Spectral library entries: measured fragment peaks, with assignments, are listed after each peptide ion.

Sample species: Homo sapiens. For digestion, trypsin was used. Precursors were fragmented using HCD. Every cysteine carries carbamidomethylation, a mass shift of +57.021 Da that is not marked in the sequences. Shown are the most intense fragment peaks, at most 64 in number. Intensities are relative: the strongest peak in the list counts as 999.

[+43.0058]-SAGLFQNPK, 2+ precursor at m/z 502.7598
120.0803=303 F immonium;129.0656=40 int. AG;129.1017=207 y1-H2O+;130.0858=110 y1-NH3+;131.0446=47 b1+
131.0809=211;133.0857=47;136.0752=102;143.1174=370 int. GL-CO;147.1121=216 y1+
159.0757=148;167.0805=58;171.1117=139 int. GL;173.1277=56;175.1180=319
184.0710=350 b2-H2O+;185.1639=113;201.1225=59;202.0814=220 b2+;213.1588=44
216.0972=203;221.1126=195;225.0967=196;226.1535=50 y2-H2O+;240.1337=45
244.1641=371 y2+;259.1023=568 b3+;276.1324=182 int. FQ;278.1527=47;304.1609=61
324.1641=105;341.1809=118 y3-NH3+;358.2066=325 y3+;390.1765=50 int. FQN;441.2168=293
450.2102=47;452.2175=55;459.3320=47;468.2560=40 y4-H2O+;469.2410=104 y4-NH3+
484.3202=50;486.2678=271 y4+;494.2693=115;554.3027=48;571.3551=48
572.3521=103;581.2959=41;598.3013=43;607.3528=41;633.3323=999 y5+
637.3263=53;700.3939=52;701.4016=102;718.3574=58;745.4183=49
746.4083=258 y6+;786.4044=52 y7-NH3+;798.3713=127;803.4368=544 y7+;832.4380=155
874.4691=128 y8+;897.4485=51;898.4365=48;1010.5261=50
Estimated probability: 0.99